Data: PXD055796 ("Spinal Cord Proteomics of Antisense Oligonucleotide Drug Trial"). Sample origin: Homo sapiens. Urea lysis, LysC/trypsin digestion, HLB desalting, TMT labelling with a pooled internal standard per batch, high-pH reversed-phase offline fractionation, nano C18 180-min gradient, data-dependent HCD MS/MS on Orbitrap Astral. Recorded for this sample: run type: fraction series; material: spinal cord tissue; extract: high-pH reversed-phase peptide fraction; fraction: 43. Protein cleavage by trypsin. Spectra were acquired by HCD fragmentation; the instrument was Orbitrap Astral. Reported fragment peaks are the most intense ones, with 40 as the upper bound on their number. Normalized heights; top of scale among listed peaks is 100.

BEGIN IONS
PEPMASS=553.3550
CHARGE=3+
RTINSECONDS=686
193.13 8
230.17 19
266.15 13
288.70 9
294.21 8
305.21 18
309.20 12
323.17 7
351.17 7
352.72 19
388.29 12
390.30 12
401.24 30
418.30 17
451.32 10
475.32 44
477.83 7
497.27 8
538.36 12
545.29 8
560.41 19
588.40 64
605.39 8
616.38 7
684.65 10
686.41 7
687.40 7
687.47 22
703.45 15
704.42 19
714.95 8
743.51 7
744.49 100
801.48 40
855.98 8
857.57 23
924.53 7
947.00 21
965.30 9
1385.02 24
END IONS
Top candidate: (tmtpro)-IGIVGLPN(-nh3)VGK(tmtpro), 70%
Measured neutral mass: 1657.043 Da
Matched peaks: 451.32 [y1]; 704.42 [y4]; 352.72 [y4^2]; 801.48 [y5]; 401.24 [y5^2]; 418.30 [b1]; 475.32 [b2]; 588.40 [b3]; 687.47 [b4]; 744.49 [b5]; 857.57 [b6]; 686.41 [y4-18]; 687.40 [y4-17]; 390.30 [a1]; 560.41 [a3]; 305.21 [cleaved tag]